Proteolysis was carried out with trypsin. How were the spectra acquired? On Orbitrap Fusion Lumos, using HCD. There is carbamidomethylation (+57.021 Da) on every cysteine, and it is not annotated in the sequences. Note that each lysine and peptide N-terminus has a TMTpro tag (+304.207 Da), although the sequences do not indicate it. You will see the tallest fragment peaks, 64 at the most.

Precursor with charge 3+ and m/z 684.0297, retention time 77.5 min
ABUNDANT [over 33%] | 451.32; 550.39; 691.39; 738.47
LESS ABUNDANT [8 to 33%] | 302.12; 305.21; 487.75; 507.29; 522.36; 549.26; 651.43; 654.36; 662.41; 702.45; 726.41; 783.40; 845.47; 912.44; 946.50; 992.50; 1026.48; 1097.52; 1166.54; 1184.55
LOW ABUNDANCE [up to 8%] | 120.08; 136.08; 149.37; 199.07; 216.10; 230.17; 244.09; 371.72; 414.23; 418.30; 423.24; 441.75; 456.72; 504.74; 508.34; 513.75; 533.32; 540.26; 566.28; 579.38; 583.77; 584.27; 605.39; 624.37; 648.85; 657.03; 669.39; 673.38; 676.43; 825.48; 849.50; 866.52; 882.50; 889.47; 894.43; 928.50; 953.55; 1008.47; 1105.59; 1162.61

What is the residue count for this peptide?
The peptide is 12 residues long.

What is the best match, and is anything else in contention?
W[Oxidation]FEENASQSTVK
Est. probability: 0.90
Lower-ranked matches: none in contention

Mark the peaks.
120.08 immonium F | 216.10 internal-SQ | 244.09 internal-EN | 305.21 whole tag | 451.32 y1 | 507.29 b1 | 550.39 y2 | 651.43 y3 | 654.36 b2 | 738.47 y4 | 783.40 b3 | 849.50 y5-NH3 | 866.52 y5 | 894.43 b4-H2O | 912.44 b4 | 953.55 y6 | 1008.47 b5-H2O | 1026.48 b5 | 1097.52 b6 | 1166.54 b7-H2O | 1184.55 b7

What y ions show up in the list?
y1, y2, y3, y4, y5 and y6.